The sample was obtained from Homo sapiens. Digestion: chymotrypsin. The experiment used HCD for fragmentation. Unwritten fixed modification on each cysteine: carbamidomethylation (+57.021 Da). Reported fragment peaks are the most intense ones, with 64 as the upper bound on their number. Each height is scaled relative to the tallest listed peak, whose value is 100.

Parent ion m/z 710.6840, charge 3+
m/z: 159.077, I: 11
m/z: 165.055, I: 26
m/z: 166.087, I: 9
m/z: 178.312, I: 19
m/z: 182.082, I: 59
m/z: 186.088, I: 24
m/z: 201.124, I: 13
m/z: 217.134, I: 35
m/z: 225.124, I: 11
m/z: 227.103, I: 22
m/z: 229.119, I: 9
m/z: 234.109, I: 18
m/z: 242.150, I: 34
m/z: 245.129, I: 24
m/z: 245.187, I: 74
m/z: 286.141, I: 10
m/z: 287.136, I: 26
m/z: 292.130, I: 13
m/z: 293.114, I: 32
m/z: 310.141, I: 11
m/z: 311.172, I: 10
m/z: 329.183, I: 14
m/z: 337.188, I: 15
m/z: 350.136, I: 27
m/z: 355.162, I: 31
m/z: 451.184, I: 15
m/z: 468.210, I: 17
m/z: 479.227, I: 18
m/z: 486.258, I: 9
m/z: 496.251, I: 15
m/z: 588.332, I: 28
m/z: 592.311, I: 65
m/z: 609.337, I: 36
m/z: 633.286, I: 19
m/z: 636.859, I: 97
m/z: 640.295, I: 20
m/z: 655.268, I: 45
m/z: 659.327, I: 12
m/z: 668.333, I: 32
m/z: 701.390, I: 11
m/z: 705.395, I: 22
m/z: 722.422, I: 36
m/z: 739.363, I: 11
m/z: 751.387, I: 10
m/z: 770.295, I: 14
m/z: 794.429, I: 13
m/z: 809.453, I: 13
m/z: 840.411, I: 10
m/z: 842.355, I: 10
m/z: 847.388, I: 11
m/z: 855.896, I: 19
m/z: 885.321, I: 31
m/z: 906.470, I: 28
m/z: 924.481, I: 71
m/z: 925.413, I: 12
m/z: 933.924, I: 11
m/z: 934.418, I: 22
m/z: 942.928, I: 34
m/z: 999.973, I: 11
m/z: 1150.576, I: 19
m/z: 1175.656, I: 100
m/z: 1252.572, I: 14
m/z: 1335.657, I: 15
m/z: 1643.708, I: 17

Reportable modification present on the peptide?
No, none.

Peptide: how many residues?
Length: 20 residues.

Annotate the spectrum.
  182.082 y1
  310.141 y2
  468.210 y4
  186.088 b2
  496.251 b5
  609.337 b6
  722.422 b7
  809.453 b8
  924.481 b9
  1150.576 b11
  1335.657 b13
  292.130 y2-H2O
  293.114 y2-NH3
  350.136 y3-NH3
  451.184 y4-NH3
  479.227 b5-NH3
  592.311 b6-NH3
  705.395 b7-NH3
  906.470 b9-H2O
  286.141 int(GVE)
  287.136 int(TGQ)
  311.172 int(PVN)
  355.162 int(PEQ)
  640.295 int(PEQGVE)

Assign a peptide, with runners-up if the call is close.
QGPVNLLSDPEQGVEVTGQY, very high

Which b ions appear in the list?
b2, b5, b6, b7, b8, b9, b11 and b13.

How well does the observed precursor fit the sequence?
m/z (calc) = 710.6832; error = +1.2 ppm.

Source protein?
Inter-alpha-trypsin inhibitor heavy chain H4 (ITIH4, Q14624), residues 754 to 773.

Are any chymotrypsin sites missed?
2 skipped, after L6 and L7.